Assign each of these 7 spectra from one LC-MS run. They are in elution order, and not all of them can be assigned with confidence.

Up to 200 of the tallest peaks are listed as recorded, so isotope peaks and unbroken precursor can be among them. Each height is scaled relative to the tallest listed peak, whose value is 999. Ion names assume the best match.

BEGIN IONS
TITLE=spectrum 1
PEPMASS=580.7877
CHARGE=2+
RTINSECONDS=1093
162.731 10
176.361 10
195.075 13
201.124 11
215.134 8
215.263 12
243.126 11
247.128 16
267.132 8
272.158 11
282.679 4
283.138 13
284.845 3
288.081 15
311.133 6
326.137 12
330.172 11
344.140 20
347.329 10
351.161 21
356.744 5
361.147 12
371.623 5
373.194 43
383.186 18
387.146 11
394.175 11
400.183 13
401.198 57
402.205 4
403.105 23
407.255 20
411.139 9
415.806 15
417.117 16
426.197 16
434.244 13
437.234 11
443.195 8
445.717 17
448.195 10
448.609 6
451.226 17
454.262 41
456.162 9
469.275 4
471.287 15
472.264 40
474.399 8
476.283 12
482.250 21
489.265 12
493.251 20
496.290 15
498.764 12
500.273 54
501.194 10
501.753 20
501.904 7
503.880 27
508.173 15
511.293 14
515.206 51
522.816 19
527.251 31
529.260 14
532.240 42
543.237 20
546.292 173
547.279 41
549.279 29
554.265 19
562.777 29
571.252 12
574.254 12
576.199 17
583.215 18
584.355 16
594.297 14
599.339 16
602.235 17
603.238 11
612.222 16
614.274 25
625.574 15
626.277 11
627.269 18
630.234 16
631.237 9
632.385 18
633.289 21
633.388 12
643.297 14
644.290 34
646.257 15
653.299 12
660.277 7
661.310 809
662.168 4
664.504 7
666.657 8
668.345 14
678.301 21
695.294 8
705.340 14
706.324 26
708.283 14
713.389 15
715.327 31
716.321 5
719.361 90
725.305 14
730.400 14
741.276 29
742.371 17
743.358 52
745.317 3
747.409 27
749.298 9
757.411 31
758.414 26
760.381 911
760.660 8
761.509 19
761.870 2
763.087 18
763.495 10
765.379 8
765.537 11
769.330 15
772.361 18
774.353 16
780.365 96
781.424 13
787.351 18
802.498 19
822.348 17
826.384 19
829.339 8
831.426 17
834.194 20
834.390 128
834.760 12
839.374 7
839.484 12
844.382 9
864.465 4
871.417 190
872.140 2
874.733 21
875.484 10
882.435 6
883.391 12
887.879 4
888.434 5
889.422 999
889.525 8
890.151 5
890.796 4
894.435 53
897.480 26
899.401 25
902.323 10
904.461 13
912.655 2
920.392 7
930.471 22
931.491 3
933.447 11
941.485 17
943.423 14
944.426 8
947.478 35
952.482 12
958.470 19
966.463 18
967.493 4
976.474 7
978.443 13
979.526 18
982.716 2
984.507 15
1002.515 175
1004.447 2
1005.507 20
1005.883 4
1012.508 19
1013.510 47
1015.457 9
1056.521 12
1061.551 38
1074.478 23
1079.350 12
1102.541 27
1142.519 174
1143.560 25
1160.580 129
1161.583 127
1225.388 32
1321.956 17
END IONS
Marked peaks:
272.158: b3+
288.081: internal-DGN[Deamidated]
383.186: b4-H2O+
400.183: internal-GN[Deamidated]NL
401.198: b4+
402.205: b4+ isotope
482.250: b5-H2O+
489.265: y4+
493.251: y9-NH3++
500.273: b5+
501.753: y9++
529.260: y5-NH3+
546.292: y5+
643.297: y6-H2O+
644.290: y6-NH3+
661.310: y6+
742.371: y7-H2O+
743.358: y7-NH3+
760.381: y7+
769.330: b8-H2O+
787.351: b8+
871.417: y8-H2O+
883.391: b9-H2O+
889.422: y8+
984.507: y9-H2O+
1002.515: y9+
1160.580: prec+
1161.583: prec+ isotope
Assignment: GTIEVDGN[Deamidated]NLK
Probability: 75%
Close rivals: GTIEVDGNN[Deamidated]LK 20%
Same sequence; the site is what is uncertain.

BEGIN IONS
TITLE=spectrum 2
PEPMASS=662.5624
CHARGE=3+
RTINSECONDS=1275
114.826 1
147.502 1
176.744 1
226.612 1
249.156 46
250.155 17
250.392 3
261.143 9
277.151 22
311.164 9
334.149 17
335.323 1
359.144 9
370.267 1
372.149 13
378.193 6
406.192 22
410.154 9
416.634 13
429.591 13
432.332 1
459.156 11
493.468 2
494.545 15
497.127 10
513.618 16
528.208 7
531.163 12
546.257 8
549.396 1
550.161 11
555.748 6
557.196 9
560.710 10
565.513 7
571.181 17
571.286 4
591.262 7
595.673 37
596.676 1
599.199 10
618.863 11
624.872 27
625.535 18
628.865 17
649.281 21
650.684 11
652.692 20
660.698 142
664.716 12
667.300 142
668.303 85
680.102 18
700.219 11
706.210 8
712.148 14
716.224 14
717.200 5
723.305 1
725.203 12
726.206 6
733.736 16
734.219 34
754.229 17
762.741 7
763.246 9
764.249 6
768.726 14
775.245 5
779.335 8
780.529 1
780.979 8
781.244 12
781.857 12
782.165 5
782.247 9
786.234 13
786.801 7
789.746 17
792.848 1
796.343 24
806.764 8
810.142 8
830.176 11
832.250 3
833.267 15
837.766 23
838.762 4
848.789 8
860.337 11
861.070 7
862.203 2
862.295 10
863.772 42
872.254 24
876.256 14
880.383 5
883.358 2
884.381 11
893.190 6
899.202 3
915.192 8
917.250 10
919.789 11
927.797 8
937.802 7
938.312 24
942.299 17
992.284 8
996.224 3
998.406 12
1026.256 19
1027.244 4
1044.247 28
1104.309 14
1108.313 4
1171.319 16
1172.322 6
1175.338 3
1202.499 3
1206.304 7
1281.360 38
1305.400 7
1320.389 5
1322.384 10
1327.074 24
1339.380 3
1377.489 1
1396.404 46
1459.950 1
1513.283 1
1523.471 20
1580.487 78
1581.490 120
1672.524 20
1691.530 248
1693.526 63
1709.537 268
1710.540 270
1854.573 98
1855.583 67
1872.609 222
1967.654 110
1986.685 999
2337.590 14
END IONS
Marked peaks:
249.156: a2+
261.143: y2+
277.151: b2+
334.149: y6++
378.193: a3+
406.192: b3+
624.872: y18+++
649.281: y6-H2O+
660.698: y12-H2O++
667.300: y6+
668.303: y6+ isotope
733.736: y14++
796.343: y7+
883.358: y8+
927.797: b18++
998.406: y9+
1281.360: y11+
1320.389: y12-H2O+
1523.471: y15+
1580.487: y16+
1581.490: y16+ isotope
1691.530: y17-H2O+
1709.537: y17+
1710.540: y17+ isotope
1854.573: b18+
1855.583: b18+ isotope
1872.609: y18+
Assignment: LYEGGAGGDDDSEPGHDEL + an iron(III) ion in place of three protons (+52.911 Da) (site open)
Probability: 90%

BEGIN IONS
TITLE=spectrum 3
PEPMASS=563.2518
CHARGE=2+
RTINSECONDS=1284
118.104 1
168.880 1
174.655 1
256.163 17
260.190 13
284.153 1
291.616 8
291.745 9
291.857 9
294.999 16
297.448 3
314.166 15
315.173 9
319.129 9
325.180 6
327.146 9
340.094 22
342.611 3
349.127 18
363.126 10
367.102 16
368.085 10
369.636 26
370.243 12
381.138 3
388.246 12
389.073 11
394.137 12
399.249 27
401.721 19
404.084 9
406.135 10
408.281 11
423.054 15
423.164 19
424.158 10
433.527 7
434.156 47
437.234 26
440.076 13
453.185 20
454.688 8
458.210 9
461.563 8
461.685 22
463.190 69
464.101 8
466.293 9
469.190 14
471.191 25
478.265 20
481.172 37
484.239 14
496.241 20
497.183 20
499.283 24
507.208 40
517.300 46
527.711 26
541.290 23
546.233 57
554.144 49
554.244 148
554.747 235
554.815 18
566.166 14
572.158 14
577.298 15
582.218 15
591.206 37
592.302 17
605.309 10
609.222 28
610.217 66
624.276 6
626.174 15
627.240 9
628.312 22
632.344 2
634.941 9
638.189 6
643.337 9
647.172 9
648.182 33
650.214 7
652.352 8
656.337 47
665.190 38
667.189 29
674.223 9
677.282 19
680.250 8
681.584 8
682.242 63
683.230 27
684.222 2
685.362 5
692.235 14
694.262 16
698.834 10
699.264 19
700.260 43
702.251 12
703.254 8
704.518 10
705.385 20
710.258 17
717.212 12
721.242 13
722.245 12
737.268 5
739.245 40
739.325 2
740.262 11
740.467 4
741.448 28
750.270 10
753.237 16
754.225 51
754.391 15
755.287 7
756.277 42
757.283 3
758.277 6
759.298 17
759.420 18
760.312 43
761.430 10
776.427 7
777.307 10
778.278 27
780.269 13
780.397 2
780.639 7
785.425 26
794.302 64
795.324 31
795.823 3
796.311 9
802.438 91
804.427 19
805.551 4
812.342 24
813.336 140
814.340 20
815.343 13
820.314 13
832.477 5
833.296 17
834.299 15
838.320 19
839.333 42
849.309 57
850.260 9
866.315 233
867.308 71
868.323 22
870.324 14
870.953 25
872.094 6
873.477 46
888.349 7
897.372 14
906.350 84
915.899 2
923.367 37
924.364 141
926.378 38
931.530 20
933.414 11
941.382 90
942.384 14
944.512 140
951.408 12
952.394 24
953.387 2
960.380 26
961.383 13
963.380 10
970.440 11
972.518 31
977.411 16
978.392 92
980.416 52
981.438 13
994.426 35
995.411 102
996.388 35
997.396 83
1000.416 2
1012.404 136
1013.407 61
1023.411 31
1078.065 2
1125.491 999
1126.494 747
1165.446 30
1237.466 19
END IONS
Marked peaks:
314.166: b3+
370.243: y3-H2O+
471.191: y7++
499.283: y4-H2O+
517.300: y4+
554.244: prec-H2O++
554.747: prec-NH3++
591.206: b5-H2O+
609.222: b5+
699.264: y5+
795.324: y6-NH3+
812.342: y6+
838.320: a7+
866.315: b7+
923.367: y7-H2O+
924.364: y7-NH3+
941.382: y7+
942.384: y7+ isotope
994.426: y8-H2O+
995.411: y8-NH3+
1012.404: y8+
1013.407: y8+ isotope
Assignment: LAELEEQLK with an iron(III) ion in place of three protons (+52.911 Da); the site is not settled
Probability: 90%

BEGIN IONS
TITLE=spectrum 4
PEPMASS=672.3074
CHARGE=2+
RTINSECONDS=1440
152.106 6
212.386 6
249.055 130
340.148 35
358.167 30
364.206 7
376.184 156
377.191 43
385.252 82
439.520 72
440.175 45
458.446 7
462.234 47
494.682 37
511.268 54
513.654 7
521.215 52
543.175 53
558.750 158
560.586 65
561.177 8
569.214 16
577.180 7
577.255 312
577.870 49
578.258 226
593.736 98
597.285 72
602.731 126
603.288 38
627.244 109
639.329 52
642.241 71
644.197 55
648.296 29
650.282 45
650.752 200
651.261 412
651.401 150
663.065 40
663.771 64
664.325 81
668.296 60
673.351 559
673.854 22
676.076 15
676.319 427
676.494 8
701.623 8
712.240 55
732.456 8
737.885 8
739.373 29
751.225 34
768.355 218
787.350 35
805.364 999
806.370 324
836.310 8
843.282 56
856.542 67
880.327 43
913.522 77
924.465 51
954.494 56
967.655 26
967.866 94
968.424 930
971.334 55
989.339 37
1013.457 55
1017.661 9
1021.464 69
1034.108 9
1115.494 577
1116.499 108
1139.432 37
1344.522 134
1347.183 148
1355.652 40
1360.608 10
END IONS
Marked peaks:
376.184: b3+
377.191: b3+ isotope
462.234: y4+
577.255: y5+
578.258: y5+ isotope
650.282: b5-H2O+
668.296: b5+
676.319: y6+
787.350: y7-H2O+
805.364: y7+
806.370: y7+ isotope
968.424: y8+
1115.494: y9+
1116.499: y9+ isotope
Assignment: EVFYEVN[Deamidated]GETR
Probability: 98%

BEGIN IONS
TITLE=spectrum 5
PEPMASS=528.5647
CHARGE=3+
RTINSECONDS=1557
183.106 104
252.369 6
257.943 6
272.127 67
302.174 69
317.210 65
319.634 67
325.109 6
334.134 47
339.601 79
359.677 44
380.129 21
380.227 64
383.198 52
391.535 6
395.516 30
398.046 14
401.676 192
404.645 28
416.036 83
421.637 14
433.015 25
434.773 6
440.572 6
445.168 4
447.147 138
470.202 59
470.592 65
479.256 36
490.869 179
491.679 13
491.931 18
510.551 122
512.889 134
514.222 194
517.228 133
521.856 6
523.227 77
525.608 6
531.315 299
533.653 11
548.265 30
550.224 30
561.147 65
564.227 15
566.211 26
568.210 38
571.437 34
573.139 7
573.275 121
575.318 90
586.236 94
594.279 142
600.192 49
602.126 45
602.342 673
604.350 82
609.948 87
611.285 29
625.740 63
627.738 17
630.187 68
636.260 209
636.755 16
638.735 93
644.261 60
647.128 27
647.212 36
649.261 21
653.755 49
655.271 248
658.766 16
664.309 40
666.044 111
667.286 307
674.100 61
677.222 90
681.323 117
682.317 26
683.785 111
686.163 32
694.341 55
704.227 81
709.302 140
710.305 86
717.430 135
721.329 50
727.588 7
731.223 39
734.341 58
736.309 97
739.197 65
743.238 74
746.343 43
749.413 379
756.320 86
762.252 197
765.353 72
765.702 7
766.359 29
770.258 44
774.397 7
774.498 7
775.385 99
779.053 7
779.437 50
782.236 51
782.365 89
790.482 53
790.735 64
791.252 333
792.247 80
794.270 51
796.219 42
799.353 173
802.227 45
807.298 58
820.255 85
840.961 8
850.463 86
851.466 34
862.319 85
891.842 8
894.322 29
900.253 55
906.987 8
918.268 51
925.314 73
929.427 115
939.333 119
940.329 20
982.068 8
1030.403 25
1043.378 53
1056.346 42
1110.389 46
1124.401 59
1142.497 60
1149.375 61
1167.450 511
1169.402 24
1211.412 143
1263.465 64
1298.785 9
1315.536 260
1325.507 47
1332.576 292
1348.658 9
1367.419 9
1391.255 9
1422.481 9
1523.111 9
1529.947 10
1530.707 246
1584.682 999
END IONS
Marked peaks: nothing assigned
Assignment: no peptide assigned

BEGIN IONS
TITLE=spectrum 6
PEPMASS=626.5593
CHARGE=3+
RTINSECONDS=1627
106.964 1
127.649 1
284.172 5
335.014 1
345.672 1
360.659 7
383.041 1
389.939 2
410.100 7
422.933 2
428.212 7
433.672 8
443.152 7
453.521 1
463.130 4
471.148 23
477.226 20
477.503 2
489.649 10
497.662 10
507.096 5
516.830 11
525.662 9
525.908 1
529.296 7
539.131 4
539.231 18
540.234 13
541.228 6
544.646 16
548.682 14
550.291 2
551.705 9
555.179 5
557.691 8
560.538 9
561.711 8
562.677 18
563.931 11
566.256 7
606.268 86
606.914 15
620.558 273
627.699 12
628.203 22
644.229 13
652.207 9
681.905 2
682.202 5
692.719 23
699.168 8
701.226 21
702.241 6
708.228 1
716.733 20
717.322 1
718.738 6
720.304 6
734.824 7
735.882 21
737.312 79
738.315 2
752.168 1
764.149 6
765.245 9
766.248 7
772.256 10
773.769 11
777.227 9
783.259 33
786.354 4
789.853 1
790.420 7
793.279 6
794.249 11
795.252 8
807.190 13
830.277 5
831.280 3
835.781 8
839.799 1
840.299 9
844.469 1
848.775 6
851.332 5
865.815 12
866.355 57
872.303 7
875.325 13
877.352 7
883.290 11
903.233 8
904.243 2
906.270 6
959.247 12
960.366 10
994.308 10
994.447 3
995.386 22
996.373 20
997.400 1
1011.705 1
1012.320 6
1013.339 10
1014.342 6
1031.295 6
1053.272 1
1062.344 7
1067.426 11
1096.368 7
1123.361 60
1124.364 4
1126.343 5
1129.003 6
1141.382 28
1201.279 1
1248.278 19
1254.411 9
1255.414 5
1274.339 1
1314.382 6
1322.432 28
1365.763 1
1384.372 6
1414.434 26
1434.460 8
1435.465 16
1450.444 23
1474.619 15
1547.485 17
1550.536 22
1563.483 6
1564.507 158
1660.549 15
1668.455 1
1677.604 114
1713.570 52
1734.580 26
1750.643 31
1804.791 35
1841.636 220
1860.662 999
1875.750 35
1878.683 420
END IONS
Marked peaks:
428.212: b4+
477.226: y4+
606.268: y5+
620.558: prec-H2O+++
716.733: y12-H2O++
737.312: y6+
738.315: y6+ isotope
773.769: y13-H2O++
794.249: b7-H2O+
795.252: b7-H2O+ isotope
865.815: y15-H2O++
866.355: y7+
883.290: b8+
994.308: b9-H2O+
995.386: y8+
1012.320: b9+
1123.361: b10-H2O+
1124.364: b10-H2O+ isotope
1141.382: b10+
1254.411: b11-H2O+
1255.414: b11-H2O+ isotope
1450.444: y12+
1547.485: y13-NH3+
1564.507: y13+
1660.549: y14-NH3+
1677.604: y14+
1713.570: b15-H2O+
Assignment: EALNEAMAEEMESNEK + an iron(III) ion in place of three protons (+52.911 Da) (site open)
Probability: 90%

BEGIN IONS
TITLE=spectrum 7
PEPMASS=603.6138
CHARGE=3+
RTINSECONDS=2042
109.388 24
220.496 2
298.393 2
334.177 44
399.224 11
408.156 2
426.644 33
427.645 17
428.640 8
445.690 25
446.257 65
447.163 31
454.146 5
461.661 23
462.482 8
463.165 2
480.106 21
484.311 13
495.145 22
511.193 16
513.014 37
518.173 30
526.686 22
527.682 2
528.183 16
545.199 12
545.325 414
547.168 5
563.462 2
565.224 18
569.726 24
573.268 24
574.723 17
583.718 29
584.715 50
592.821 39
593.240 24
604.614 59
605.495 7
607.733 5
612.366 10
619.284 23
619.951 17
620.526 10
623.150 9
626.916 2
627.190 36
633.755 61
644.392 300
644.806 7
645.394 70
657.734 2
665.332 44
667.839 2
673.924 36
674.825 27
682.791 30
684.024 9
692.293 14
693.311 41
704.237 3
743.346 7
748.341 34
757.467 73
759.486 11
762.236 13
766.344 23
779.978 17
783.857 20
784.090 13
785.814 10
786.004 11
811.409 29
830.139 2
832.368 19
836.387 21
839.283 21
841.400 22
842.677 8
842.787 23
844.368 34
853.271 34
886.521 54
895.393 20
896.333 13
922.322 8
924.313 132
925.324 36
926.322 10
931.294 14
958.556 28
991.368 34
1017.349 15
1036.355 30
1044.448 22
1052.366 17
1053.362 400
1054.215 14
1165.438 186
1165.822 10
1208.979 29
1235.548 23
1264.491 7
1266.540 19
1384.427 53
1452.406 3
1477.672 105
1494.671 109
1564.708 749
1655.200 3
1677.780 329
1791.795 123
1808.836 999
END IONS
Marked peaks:
399.224: internal-VLGE
446.257: y4+
545.325: y5+
573.268: b5+
644.392: y6+
645.394: y6+ isotope
757.467: y7+
886.521: y8+
1052.366: b9+
1165.438: b10+
1264.491: b11+
1564.708: y14+
1677.780: y15+
Assignment: MLAEQPEAELVVLGEK with an iron(III) ion in place of three protons (+52.911 Da) (unlocalised)
Probability: 90%

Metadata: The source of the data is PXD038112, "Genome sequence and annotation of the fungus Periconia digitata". Sample origin: Periconia digitata. The sample: strain: Y3 (CNCM I-4278); material: mycelium. The sample was digested using trypsin. Tandem mass spectra were obtained on timsTOF Pro.